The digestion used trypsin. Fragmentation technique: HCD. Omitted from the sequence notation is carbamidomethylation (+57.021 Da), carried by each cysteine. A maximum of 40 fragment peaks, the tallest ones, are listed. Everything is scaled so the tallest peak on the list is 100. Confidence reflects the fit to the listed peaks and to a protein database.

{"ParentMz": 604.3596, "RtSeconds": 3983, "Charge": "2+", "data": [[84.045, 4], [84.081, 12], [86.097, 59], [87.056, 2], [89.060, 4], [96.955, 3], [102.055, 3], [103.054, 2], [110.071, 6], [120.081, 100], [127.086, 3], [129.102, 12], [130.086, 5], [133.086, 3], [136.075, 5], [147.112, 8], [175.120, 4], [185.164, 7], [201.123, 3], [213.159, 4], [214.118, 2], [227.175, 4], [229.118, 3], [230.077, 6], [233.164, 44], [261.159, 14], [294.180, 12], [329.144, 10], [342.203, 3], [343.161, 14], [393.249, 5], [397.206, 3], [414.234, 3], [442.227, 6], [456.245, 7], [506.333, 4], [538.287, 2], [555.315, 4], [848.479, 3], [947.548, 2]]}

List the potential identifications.
FLVNDILVFK (prob. 99%)

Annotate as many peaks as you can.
{"120.081": "F immonium", "86.097": "L/I immonium", "233.164": "a2", "261.159": "b2", "343.161": "int. NDI", "84.081": "K-NH3 immonium", "294.180": "y2", "129.102": "y1-H2O", "329.144": "int. VND", "147.112": "y1", "185.164": "int. LV-CO", "456.245": "int. NDIL", "230.077": "int. ND", "442.227": "int. LVND", "393.249": "y3", "130.086": "y1-NH3", "227.175": "int. IL", "506.333": "y4", "213.159": "int. LV", "342.203": "int. DIL", "229.118": "int. DI", "848.479": "y7", "201.123": "int. DI-CO", "947.548": "y8", "214.118": "int. VN", "87.056": "N immonium"}

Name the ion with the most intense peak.
That peak, m/z 120.081, is F immonium: the immonium ion of phenylalanine.

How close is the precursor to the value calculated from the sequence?
By calculation the m/z is 604.3579, which means an error of +2.8 ppm.

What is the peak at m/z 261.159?
m/z: 261.159 | Ion: b2 | Description: the first 2 residues (FL), charge 1+

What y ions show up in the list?
y1, y2, y3, y4, y7 and y8.